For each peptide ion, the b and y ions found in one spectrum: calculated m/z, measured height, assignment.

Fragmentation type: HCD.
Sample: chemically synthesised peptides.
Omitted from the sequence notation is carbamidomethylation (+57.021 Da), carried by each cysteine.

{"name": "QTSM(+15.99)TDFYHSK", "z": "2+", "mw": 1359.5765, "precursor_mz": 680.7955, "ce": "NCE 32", "peaks": {"230.11": [29, "b2"], "234.14": [72, "y2"], "371.20": [58, "y3"], "534.27": [31, "y4"], "564.23": [9, "b9²⁺"], "681.34": [100, "y5"], "796.36": [39, "y6"], "897.41": [60, "y7"], "1131.48": [21, "y9"]}}

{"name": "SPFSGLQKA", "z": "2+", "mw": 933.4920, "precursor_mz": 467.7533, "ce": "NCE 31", "peaks": {"185.09": [65, "b2"], "218.15": [41, "y2"], "332.16": [25, "b3"], "346.21": [13, "y3"], "375.71": [4, "y7²⁺"], "419.19": [9, "b4"], "423.23": [2, "b8²⁺"], "424.24": [97, "y8²⁺"], "459.29": [3, "y4"], "476.21": [9, "b5"], "516.31": [38, "y5"], "589.30": [14, "b6"], "603.35": [100, "y6"], "717.36": [8, "b7"], "750.41": [99, "y7"], "847.47": [8, "y8"]}}

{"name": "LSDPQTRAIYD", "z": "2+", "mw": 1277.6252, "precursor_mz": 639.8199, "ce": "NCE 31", "peaks": {"134.04": [5, "y1"], "201.12": [14, "b2"], "297.11": [52, "y2"], "316.15": [9, "b3"], "399.71": [2, "b7²⁺"], "435.23": [13, "b8²⁺"], "482.25": [51, "y8²⁺"], "491.77": [5, "b9²⁺"], "539.76": [2, "y9²⁺"], "541.26": [1, "b5"], "573.30": [2, "b10²⁺"], "637.33": [7, "y5"], "738.38": [18, "y6"], "798.41": [4, "b7"], "866.44": [15, "y7"], "869.45": [25, "b8"], "963.49": [100, "y8"], "982.53": [42, "b9"], "1078.52": [21, "y9"], "1145.59": [2, "b10"], "1165.55": [19, "y10"]}}

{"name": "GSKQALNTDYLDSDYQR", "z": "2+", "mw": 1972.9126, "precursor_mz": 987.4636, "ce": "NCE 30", "peaks": {"175.12": [22, "y1"], "273.16": [28, "b3"], "303.18": [11, "y2"], "401.21": [61, "b4"], "466.24": [72, "y3"], "472.25": [53, "b5"], "581.27": [11, "y4"], "585.34": [53, "b6"], "668.30": [89, "y5"], "699.38": [14, "b7"], "783.33": [42, "y6"], "800.43": [6, "b8"], "896.41": [36, "y7"], "915.45": [50, "b9"], "958.95": [6, "y16²⁺"], "1059.47": [69, "y8"], "1078.52": [6, "b10"], "1174.50": [47, "y9"], "1191.60": [3, "b11"], "1275.55": [64, "y10"], "1306.63": [11, "b12"], "1389.59": [100, "y11"], "1502.68": [64, "y12"], "1508.69": [8, "b14"], "1573.71": [64, "y13"], "1701.77": [17, "y14"]}}

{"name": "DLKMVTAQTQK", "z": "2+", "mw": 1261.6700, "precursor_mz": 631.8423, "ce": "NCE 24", "peaks": {"357.21": [12, "b3"], "376.22": [12, "y3"], "488.25": [44, "b4"], "504.28": [6, "y4"], "517.79": [94, "y9²⁺"], "574.33": [75, "y10²⁺"], "575.31": [19, "y5"], "587.32": [31, "b5"], "676.36": [56, "y6"], "688.37": [6, "b6"], "775.43": [69, "y7"], "906.47": [100, "y8"], "1034.57": [6, "y9"]}}

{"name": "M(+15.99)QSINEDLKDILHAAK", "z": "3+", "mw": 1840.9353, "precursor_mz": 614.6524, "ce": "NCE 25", "peaks": {"147.11": [11, "y1"], "218.15": [5, "y2"], "276.10": [34, "b2"], "289.19": [6, "y3"], "363.13": [7, "b3"], "384.22": [2, "y7²⁺"], "426.25": [5, "y4"], "448.27": [6, "y8²⁺"], "476.22": [2, "b4"], "504.81": [40, "y9²⁺"], "539.33": [5, "y5"], "562.33": [7, "y10²⁺"], "590.26": [1, "b5"], "595.77": [4, "b10²⁺"], "626.85": [4, "y11²⁺"], "652.31": [1, "b11²⁺"], "652.41": [4, "y6"], "683.87": [23, "y12²⁺"], "719.30": [2, "b6"], "740.41": [22, "y13²⁺"], "767.44": [14, "y7"], "777.39": [2, "b13²⁺"], "783.93": [100, "y14²⁺"], "812.90": [2, "b14²⁺"], "834.33": [8, "b7"], "847.96": [10, "y15²⁺"], "947.41": [1, "b8"]}}

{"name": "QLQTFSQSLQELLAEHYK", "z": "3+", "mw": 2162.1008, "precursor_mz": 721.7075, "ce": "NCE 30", "peaks": {"147.11": [12, "y1"], "242.15": [51, "b2"], "310.18": [28, "y2"], "370.21": [21, "b3"], "380.70": [4, "y6²⁺"], "447.24": [36, "y3"], "471.26": [3, "b4"], "565.80": [10, "y9²⁺"], "576.28": [38, "y4"], "618.32": [9, "b5"], "622.34": [5, "y10²⁺"], "647.31": [100, "y5"], "665.85": [16, "y11²⁺"], "705.36": [4, "b6"], "729.88": [10, "y12²⁺"], "760.40": [95, "y6"], "773.40": [59, "y13²⁺"], "846.93": [36, "y14²⁺"], "873.48": [62, "y7"], "897.46": [49, "y15²⁺"], "920.45": [10, "b8"], "961.49": [20, "y16²⁺"], "1002.53": [82, "y8"], "1018.03": [4, "y17²⁺"], "1130.58": [61, "y9"], "1243.67": [15, "y10"], "1330.70": [27, "y11"], "1458.76": [4, "y12"], "1545.79": [3, "y13"]}}

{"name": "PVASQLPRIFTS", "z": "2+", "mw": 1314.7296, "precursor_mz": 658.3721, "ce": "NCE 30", "peaks": {"106.05": [2, "y1"], "197.13": [67, "b2"], "207.10": [7, "y2"], "268.17": [37, "b3"], "354.17": [2, "y3"], "355.20": [10, "b4"], "425.25": [5, "b8²⁺"], "481.79": [11, "b9²⁺"], "483.26": [12, "b5"], "555.33": [7, "b10²⁺"], "596.34": [14, "b6"], "605.85": [7, "b11²⁺"], "623.35": [3, "y5"], "720.40": [65, "y6"], "833.49": [26, "y7"], "849.49": [2, "b8"], "961.55": [16, "y8"], "1048.58": [42, "y9"], "1109.65": [4, "b10"], "1119.62": [100, "y10"], "1218.68": [14, "y11"]}}

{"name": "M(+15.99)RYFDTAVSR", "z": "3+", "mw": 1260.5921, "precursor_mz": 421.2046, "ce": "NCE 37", "peaks": {"175.12": [62, "y1"], "181.11": [1, "y3²⁺"], "234.11": [1, "b3²⁺"], "262.15": [74, "y2"], "304.14": [19, "b2"], "361.22": [100, "y3"], "432.26": [70, "y4"], "467.21": [20, "b3"], "533.30": [29, "y5"], "614.28": [13, "b4"], "648.33": [10, "y6"], "729.30": [28, "b5"], "830.35": [3, "b6"], "901.39": [1, "b7"]}}

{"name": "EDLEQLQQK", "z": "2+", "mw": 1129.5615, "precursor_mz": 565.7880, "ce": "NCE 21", "peaks": {"147.11": [33, "y1"], "245.08": [36, "b2"], "275.17": [48, "y2"], "322.69": [1, "y5²⁺"], "358.16": [20, "b3"], "387.21": [17, "y6²⁺"], "403.23": [72, "y3"], "443.75": [37, "y7²⁺"], "487.20": [17, "b4"], "501.27": [4, "y8²⁺"], "516.31": [84, "y4"], "615.26": [11, "b5"], "644.37": [100, "y5"], "728.35": [16, "b6"], "773.42": [70, "y6"], "856.40": [8, "b7"], "886.50": [33, "y7"], "984.46": [7, "b8"], "1001.53": [3, "y8"]}}

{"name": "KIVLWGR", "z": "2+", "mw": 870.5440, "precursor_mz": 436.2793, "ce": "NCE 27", "peaks": {"175.12": [2, "y1"], "232.14": [3, "y2"], "242.19": [7, "b2"], "341.25": [4, "b3"], "418.22": [14, "y3"], "454.34": [2, "b4"], "531.30": [30, "y4"], "630.37": [100, "y5"], "743.46": [46, "y6"]}}

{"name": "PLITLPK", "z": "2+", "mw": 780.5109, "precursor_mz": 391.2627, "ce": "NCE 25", "peaks": {"147.11": [8, "y1"], "211.14": [54, "b2"], "244.17": [76, "y2"], "324.23": [10, "b3"], "357.25": [10, "y3"], "425.28": [13, "b4"], "458.30": [21, "y4"], "538.36": [8, "b5"], "571.38": [100, "y5"], "635.41": [1, "b6"], "684.47": [66, "y6"]}}

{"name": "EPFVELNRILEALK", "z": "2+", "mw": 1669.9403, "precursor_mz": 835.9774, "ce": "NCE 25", "peaks": {"147.11": [17, "y1"], "260.20": [17, "y2"], "331.23": [27, "y3"], "460.28": [13, "y4"], "670.86": [10, "b11²⁺"], "706.38": [57, "b12²⁺"], "722.93": [17, "y12²⁺"], "762.92": [13, "b13²⁺"], "771.46": [100, "y13²⁺"], "1098.59": [7, "b9"], "1198.72": [7, "y10"], "1211.68": [10, "b10"], "1340.72": [13, "b11"], "1411.76": [10, "b12"], "1524.84": [13, "b13"]}}

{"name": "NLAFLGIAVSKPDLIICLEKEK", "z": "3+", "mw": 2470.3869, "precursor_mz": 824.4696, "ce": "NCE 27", "peaks": {"147.11": [5, "y1"], "228.13": [36, "b2"], "299.17": [38, "b3"], "446.24": [18, "b4"], "559.32": [5, "b5"], "616.35": [4, "b6"], "679.37": [7, "y11²⁺"], "743.42": [10, "y12²⁺"], "786.94": [10, "y13²⁺"], "836.47": [14, "y14²⁺"], "871.99": [35, "y15²⁺"], "919.49": [6, "y7"], "928.53": [20, "y16²⁺"], "957.04": [100, "y17²⁺"], "1013.58": [51, "y18²⁺"], "1087.12": [66, "y19²⁺"], "1122.64": [83, "y20²⁺"], "1357.74": [24, "y11"], "1572.87": [8, "y13"]}}